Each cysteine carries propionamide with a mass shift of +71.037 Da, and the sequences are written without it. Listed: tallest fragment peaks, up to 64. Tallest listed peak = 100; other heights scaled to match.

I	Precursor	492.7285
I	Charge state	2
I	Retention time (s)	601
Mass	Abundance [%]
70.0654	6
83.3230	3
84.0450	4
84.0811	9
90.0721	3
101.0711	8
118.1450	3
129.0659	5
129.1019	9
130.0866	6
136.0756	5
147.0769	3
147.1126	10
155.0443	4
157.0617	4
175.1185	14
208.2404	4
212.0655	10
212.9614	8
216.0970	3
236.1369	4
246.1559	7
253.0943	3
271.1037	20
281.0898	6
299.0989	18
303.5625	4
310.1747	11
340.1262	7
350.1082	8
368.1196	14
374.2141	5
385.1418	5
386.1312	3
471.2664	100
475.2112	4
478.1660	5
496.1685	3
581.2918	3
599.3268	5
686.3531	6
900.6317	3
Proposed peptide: GN[-17.0265]GSSQPGAAR - 0.70; or something else - 0.30
Marked peaks:
immonium P: 70.0654
immonium Q-NH3: 84.0450
immonium Q: 101.0711
int GA: 129.0659
b2: 155.0443
y1: 175.1185
b3: 212.0655
int SQ: 216.0970
y5^2+: 236.1369
y2: 246.1559
a4: 271.1037
b4-H2O: 281.0898
b4: 299.0989
b5-H2O: 368.1196
y4: 374.2141
b5: 386.1312
y5: 471.2664
y6: 599.3268
y7: 686.3531

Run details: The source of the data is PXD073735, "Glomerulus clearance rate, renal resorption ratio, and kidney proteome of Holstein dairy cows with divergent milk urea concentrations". The sample was obtained from Bos taurus. Sample conditions: strain: German Holstein; material: kidney cortex and medulla; medium: total mixed ration, 15% crude protein. The protease used was trypsin. These spectra were measured on Q Exactive HF.